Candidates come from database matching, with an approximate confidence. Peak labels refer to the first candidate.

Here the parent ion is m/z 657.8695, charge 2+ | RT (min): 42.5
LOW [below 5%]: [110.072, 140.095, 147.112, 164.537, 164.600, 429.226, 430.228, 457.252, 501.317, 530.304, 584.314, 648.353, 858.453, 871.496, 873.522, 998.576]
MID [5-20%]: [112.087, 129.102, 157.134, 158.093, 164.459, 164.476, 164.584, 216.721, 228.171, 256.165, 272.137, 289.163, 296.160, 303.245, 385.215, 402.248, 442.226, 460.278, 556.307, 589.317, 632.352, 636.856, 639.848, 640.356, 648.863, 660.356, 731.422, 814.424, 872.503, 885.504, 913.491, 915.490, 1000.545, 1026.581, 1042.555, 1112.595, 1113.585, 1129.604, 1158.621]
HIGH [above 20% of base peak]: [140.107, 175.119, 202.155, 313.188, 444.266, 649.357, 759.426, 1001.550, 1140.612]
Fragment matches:
175.119,y1+
289.163,y2+
402.248,y3+
501.317,y4+
632.352,y5+
731.422,y6+
444.266,y7++
256.165,b2+
313.188,b3+
584.314,b5+
814.424,b7+
913.491,b8+
457.252,b8++
1026.581,b9+
1140.612,b10+
158.093,y1-NH3+
272.137,y2-NH3+
385.215,y3-NH3+
1042.555,y9-NH3+
1112.595,y10-H2O+
1113.585,y10-NH3+
296.160,b3-NH3+
157.134,a1+
228.171,a2+
885.504,a8+
648.863,prec-H2O++
649.357,prec-NH3++
112.087,R-NH3 immonium
First choice: K(+56.03)AGDRVMVLNR (strong, 90%)
Modified residues: propionylation on K1 | Theoretical neutral mass: 1313.7238 Da | Matched intensity: 51% | Bonds covered: 9 of 10 | Protein: Synaptic vesicle membrane protein VAT-1 homolog (VAT1, Q99536) | Neutral mass: 1313.724 Da

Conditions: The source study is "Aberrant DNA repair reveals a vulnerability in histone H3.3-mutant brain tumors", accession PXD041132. The sample derives from Homo sapiens. Conditions of this sample: strain: U2OS; material: cells (histone gel bands from total extract). The enzyme used for digestion was trypsin. For these measurements the instrument was Q Exactive HF and fragmentation was done by HCD.